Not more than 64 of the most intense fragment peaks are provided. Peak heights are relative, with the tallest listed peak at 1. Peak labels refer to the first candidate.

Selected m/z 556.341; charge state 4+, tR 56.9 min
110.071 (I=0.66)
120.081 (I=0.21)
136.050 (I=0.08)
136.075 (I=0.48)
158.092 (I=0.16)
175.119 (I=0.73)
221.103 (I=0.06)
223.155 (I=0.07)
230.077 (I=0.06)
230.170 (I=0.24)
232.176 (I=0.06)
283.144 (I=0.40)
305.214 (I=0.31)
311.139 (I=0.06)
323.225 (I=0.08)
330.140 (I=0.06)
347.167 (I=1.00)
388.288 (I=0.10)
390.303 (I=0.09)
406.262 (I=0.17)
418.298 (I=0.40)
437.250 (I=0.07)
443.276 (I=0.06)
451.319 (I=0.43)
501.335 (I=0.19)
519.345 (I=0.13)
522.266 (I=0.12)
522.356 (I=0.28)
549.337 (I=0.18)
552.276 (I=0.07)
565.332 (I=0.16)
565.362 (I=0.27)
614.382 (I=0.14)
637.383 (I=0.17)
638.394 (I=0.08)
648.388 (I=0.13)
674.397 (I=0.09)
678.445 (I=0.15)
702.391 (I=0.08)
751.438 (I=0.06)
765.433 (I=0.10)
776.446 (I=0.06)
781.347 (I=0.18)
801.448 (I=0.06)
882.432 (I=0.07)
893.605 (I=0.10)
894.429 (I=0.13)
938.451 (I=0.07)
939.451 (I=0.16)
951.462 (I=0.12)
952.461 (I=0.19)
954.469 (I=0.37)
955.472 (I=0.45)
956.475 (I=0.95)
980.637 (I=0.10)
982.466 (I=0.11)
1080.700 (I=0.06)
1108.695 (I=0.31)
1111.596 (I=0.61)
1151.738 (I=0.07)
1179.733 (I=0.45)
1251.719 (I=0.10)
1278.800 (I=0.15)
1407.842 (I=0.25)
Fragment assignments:
110.071  immonium H
305.214  intact tag
451.319  y1
565.362  y2
678.445  y3
893.605  b3
980.637  b4
1080.700  a5
1108.695  b5
1151.738  a6
1179.733  b6
1278.800  b7
1407.842  b8
Rank 1: (+304.21)-K(+304.21)GVSQAVEHINK(+304.21)
Probability correct: 0.99
Lower-ranked matches: none close
PTMs: a TMTpro tag on the N-terminus, a TMTpro tag on K1 and a TMTpro tag on K12; Calculated mass: 2221.3364 Da; Bonds covered: 9 of 11; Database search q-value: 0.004; Cleavage: one end was not made by the enzyme

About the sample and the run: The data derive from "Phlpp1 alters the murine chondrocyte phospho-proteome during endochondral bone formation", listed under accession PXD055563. The biological source of the sample is Mus musculus. Sample details: material: chondrocytes; extract: total protein (unenriched); fraction: 01. Proteins were subjected to digestion with trypsin. Data were collected on Orbitrap Fusion Lumos.